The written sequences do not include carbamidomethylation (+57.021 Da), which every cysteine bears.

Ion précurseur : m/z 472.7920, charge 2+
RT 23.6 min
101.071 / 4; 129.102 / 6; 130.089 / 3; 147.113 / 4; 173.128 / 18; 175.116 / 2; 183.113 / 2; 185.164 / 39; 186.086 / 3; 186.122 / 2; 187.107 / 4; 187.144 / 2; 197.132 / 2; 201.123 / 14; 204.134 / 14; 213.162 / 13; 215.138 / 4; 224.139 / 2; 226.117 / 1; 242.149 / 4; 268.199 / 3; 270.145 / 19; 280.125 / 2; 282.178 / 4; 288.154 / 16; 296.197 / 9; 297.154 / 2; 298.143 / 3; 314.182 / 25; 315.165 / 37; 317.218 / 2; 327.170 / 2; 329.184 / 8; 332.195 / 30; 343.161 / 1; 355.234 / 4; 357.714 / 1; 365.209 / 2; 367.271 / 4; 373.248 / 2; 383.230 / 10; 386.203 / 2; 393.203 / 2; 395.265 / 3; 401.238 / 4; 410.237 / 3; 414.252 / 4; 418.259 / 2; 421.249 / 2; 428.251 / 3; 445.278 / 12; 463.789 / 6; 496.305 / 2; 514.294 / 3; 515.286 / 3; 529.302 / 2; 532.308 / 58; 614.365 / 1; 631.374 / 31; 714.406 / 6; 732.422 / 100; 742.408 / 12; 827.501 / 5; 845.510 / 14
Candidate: VLTVSIQGK
P(correct): 99%
Calculated mass: 943.5702 Da | Backbone bonds with an ion: 8 of 8 | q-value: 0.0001 | Protein: Beta-galactosidase (GLB1, G1SPR5) | Observed mass: 943.569 Da | Stretches of unproven order: none
Ion assignments: 101.071 -> Imm-Q; 129.102 -> y1-H2O; 147.113 -> y1; 173.128 -> internal-TV-CO; 183.113 -> internal-TV-H2O; 185.164 -> a2; 186.086 -> internal-QG; 186.122 -> y2-H2O; 187.107 -> y2-NH3; 187.144 -> internal-LT-CO; 201.123 -> internal-TV; 204.134 -> y2; 213.162 -> b2; 215.138 -> internal-LT; 242.149 -> internal-IQ; 270.145 -> internal-TVS-H2O; 288.154 -> internal-TVS; 296.197 -> b3-H2O; 314.182 -> y3-H2O; 315.165 -> y3-NH3; 329.184 -> internal-SIQ; 332.195 -> y3; 357.714 -> y7-H2O++; 386.203 -> internal-SIQG; 395.265 -> b4-H2O; 401.238 -> internal-LTVS; 414.252 -> y8-H2O++; 428.251 -> y4-NH3; 445.278 -> y4; 463.789 -> prec-H2O++; 514.294 -> y5-H2O; 515.286 -> y5-NH3; 532.308 -> y5; 631.374 -> y6; 714.406 -> y7-H2O; 732.422 -> y7; 827.501 -> y8-H2O; 845.510 -> y8

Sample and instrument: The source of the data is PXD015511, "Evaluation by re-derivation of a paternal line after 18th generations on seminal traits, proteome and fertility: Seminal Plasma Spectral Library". Sampled organism(s): Oryctolagus cuniculus. Conditions of this sample: strain: paternal line R; material: seminal plasma; extract: 1D SDS-PAGE gel slices, in-gel trypsin digest. Proteins were cut into peptides with trypsin. Instrument: TripleTOF 5600.